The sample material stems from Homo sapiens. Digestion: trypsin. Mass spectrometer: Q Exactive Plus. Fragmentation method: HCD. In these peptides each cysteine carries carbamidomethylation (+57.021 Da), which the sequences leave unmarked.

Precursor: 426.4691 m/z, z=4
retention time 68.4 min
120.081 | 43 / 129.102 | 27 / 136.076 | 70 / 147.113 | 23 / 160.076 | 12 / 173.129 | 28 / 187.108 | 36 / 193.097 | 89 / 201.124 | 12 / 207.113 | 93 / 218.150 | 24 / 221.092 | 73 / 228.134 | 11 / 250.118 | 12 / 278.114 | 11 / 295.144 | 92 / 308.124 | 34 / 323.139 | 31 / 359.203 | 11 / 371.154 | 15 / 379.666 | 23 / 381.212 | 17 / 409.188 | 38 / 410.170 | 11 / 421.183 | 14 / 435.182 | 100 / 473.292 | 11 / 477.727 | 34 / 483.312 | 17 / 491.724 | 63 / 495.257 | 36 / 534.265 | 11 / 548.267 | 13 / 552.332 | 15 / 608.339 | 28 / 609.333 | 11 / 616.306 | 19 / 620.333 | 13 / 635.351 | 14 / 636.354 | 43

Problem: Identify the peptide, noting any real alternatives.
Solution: CKAEHDQLLLNYAK
Confidence: secure

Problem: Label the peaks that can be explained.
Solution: [(435.18, "b7^2"), (136.08, "Imm-Y"), (491.72, "b8^2"), (495.26, "y4"), (608.34, "y5"), (129.10, "y1-H2O"), (218.15, "y2"), (147.11, "y1"), (381.21, "y3"), (371.15, "b6^2"), (548.27, "b9^2"), (201.12, "y2-NH3")]

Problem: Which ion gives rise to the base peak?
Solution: m/z 435.182 = b7^2; the first 7 residues (CKAEHDQ), charge 2+.

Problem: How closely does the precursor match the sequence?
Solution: Calculation gives m/z 426.4700, hence an error of -2.1 ppm.